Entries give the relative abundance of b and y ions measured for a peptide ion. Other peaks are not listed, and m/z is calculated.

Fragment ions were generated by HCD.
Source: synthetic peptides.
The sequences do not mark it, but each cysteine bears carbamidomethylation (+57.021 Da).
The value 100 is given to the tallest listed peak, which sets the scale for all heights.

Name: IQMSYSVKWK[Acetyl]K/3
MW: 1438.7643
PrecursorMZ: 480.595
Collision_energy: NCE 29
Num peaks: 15
147.113 20 y1
242.150 26 b2
316.200 2 y4^2
317.218 10 y2
409.250 2 y6^2
490.782 13 y7^2
503.298 12 y3
534.298 38 y8^2
599.818 100 y9^2
631.393 13 y4
663.847 36 y10^2
730.461 6 y5
817.493 19 y6
980.556 6 y7
1067.588 11 y8

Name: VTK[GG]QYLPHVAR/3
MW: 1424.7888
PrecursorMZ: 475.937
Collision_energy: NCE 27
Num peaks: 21
175.119 4 y1
201.123 15 b2
241.645 5 y4^2
246.156 7 y2
290.172 36 y5^2
345.224 10 y3
346.714 5 y6^2
367.695 2 b5^2
424.237 7 b6^2
428.245 5 y7^2
482.283 12 y4
492.275 9 y8^2
571.320 3 b4
579.336 100 y5
613.344 42 y9^2
663.867 35 y10^2
692.420 11 y6
734.383 11 b5
847.467 4 b6
855.484 16 y7
983.542 13 y8

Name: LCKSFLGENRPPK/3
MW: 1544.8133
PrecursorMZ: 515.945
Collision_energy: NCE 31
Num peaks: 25
147.113 7 y1
244.166 11 y2
274.122 25 b2
306.185 12 y5^2
341.218 14 y3
370.706 4 y6^2
399.217 18 y7^2
455.759 12 y8^2
489.249 4 b4
497.319 4 y4
529.293 9 y9^2
572.809 37 y10^2
603.308 12 b10^2
611.362 23 y5
636.317 11 b5
636.857 100 y11^2
700.361 4 b12^2
716.872 100 y12^2
740.405 11 y6
749.401 2 b6
797.426 53 y7
806.423 4 b7
910.510 11 y8
1057.579 7 y9
1144.611 11 y10

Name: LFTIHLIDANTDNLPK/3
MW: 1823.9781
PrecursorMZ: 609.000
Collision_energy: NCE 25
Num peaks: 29
147.113 11 y1
244.166 33 y2
261.160 33 b2
344.187 3 y6^2
357.250 5 y3
362.207 5 b3
363.221 8 b6^2
401.209 3 y7^2
471.293 6 y4
512.795 3 b9^2
586.320 16 y5
612.350 14 b5
620.340 3 b11^2
675.854 34 y12^2
687.367 25 y6
725.434 16 b6
732.396 8 y13^2
782.920 100 y14^2
791.417 8 b14^2
801.410 23 y7
838.519 5 b7
856.454 48 y15^2
872.447 11 y8
953.545 8 b8
987.474 30 y9
1024.583 9 b9
1100.558 16 y10
1138.625 5 b10
1213.642 6 y11

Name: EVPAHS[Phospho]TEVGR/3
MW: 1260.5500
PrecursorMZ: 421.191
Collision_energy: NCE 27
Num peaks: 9
175.119 23 y1
229.118 10 b2
232.140 15 y2
331.209 29 y3
433.182 42 y7^2
460.251 8 y4
517.227 100 y9^2
561.299 9 y5
728.297 10 y6

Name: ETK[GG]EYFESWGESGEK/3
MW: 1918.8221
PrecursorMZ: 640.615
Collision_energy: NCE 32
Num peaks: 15
147.113 13 y1
276.155 3 y2
333.177 11 y3
396.680 6 y7^2
420.209 33 y4
473.235 6 b3
549.251 11 y5
602.278 5 b4
606.273 100 y6
765.341 4 b5
792.352 34 y7
879.384 57 y8
912.410 5 b6
1008.427 19 y9
1155.495 5 y10

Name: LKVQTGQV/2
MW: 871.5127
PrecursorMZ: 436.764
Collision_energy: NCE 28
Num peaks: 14
118.086 100 y1
242.186 68 b2
246.145 16 y2
303.166 12 y3
314.195 17 b6^2
341.255 20 b3
378.224 8 b7^2
404.214 22 y4
469.313 24 b4
570.361 17 b5
627.382 36 b6
631.341 8 y6
755.441 59 b7
759.436 26 y7

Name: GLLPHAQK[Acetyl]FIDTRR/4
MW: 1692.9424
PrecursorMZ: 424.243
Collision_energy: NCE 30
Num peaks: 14
171.113 15 b2
175.119 8 y1
216.638 41 y3^2
404.227 3 y6^2
432.268 5 y3
438.574 100 y10^3
455.250 1 b12^3
470.925 79 y11^3
489.280 4 y7^2
508.620 8 y12^3
553.309 15 y8^2
588.828 80 y9^2
657.357 51 y10^2
705.884 11 y11^2

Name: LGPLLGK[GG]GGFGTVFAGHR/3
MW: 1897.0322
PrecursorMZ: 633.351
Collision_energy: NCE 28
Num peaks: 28
171.113 7 b2
175.119 7 y1
268.166 15 b3
294.156 12 y5^2
343.690 5 y6^2
369.199 19 y3
381.250 19 b4
394.214 3 y7^2
422.725 8 y8^2
440.236 31 y4
494.334 27 b5
496.259 3 y9^2
553.281 11 y11^2
587.305 81 y5
674.349 18 y12^2
686.373 26 y6
702.860 100 y13^2
759.402 51 y14^2
787.421 13 y7
793.493 13 b7
815.944 18 y15^2
844.442 25 y8
864.471 32 y16^2
892.981 26 y17^2
1048.532 4 y10
1105.554 15 y11
1212.674 4 b12
1311.742 3 b13

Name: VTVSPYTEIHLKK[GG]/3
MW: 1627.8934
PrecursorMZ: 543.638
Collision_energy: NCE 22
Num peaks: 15
201.123 29 b2
261.156 3 y1
300.192 1 b3
387.224 4 b4
389.251 2 y2
502.335 1 y3
573.319 2 y8^2
621.846 58 y9^2
639.394 3 y4
665.362 74 y10^2
714.896 100 y11^2
752.478 2 y5
765.420 34 y12^2
982.568 2 y7
1242.684 1 y9

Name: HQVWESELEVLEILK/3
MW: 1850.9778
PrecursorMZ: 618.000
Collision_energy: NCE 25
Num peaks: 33
147.113 12 y1
260.197 10 y2
266.125 7 b2
276.140 5 b4^2
308.207 3 y5^2
340.661 7 b5^2
357.742 6 y6^2
365.193 12 b3
373.281 12 y3
384.177 6 b6^2
448.698 10 b7^2
478.805 19 y8^2
502.324 28 y4
505.241 18 b8^2
551.273 17 b4
569.762 23 b9^2
615.408 56 y5
619.296 15 b10^2
675.838 11 b11^2
680.315 38 b5
714.476 82 y6
740.359 10 b12^2
767.347 16 b6
796.901 3 b13^2
843.519 97 y7
896.390 100 b7
956.603 40 y8
1009.474 19 b8
1085.645 6 y9
1138.516 26 b9
1172.677 6 y10
1237.585 7 b10
1479.711 1 b12

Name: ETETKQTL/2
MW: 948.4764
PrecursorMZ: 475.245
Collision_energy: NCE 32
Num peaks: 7
132.102 100 y1
231.098 37 b2
233.150 72 y2
361.208 20 y3
489.303 48 y4
590.351 65 y5
719.393 39 y6

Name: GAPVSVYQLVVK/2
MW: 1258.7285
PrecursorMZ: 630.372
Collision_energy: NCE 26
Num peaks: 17
129.066 1 b2
147.113 4 y1
226.119 9 b3
246.181 6 y2
325.187 5 b4
345.250 3 y3
412.219 3 b5
458.334 3 y4
511.287 2 b6
566.342 100 y10^2
586.392 3 y5
674.351 1 b7
749.456 18 y6
848.524 8 y7
935.556 46 y8
1034.625 7 y9
1131.677 3 y10

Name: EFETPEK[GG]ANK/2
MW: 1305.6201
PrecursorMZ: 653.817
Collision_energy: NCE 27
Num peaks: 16
147.113 3 y1
261.156 5 y2
277.118 14 b2
332.193 6 y3
400.717 19 y6^2
406.161 9 b3
451.241 11 y7^2
515.762 3 y8^2
574.331 6 y4
589.296 4 y9^2
703.373 4 y5
800.426 100 y6
901.474 31 y7
975.442 1 b7
1030.516 22 y8
1046.479 1 b8